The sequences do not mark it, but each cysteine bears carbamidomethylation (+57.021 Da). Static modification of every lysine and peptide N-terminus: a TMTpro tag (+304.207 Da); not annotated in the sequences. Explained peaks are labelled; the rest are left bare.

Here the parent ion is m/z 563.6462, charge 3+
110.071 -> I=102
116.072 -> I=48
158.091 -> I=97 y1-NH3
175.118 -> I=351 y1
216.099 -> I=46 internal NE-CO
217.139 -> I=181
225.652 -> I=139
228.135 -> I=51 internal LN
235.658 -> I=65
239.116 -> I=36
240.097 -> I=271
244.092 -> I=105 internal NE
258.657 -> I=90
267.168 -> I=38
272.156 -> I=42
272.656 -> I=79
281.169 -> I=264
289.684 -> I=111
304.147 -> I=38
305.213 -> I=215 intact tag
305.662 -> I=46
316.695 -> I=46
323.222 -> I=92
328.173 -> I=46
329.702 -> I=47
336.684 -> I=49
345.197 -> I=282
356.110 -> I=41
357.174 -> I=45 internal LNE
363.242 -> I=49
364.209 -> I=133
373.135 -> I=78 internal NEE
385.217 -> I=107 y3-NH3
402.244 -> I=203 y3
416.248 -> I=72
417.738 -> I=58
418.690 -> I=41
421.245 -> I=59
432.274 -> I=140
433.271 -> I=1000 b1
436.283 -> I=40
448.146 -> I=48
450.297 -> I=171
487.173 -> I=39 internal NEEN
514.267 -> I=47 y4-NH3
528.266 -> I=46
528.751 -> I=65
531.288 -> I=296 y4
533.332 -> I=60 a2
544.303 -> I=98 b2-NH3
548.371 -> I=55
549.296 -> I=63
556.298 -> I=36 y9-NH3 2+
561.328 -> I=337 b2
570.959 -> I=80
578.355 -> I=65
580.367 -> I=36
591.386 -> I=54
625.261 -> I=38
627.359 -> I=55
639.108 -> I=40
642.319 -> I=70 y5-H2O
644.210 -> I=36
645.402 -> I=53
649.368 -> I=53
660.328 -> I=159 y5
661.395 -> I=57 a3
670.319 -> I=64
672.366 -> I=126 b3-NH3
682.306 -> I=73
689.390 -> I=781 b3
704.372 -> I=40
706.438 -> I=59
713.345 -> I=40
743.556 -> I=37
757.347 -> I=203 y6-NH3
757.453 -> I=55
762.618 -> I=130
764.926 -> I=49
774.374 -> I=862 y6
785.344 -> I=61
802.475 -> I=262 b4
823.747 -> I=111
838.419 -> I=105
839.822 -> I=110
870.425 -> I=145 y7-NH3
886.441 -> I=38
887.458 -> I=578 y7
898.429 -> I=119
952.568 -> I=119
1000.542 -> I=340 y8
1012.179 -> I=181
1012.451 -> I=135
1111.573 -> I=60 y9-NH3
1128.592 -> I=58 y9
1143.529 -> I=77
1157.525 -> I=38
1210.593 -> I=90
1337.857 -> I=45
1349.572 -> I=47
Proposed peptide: QQQLLNEENLR
How sure: very strong, 99%
Formula: C65[13C]7H122N20[15N]2O24
Theoretical neutral mass: 1687.9178 Da
Precursor mass error: -0.6 ppm
Bonds covered: 9 of 10
Measured neutral mass: 1687.917 Da
Order not fixed by the main ion series: N9-L10

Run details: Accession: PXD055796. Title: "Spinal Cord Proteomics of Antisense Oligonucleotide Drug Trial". The sample was obtained from Homo sapiens. The sample: run type: fraction series; material: spinal cord tissue; extract: high-pH reversed-phase peptide fraction; fraction: 54. The protease here was trypsin. Measured on Orbitrap Astral (HCD).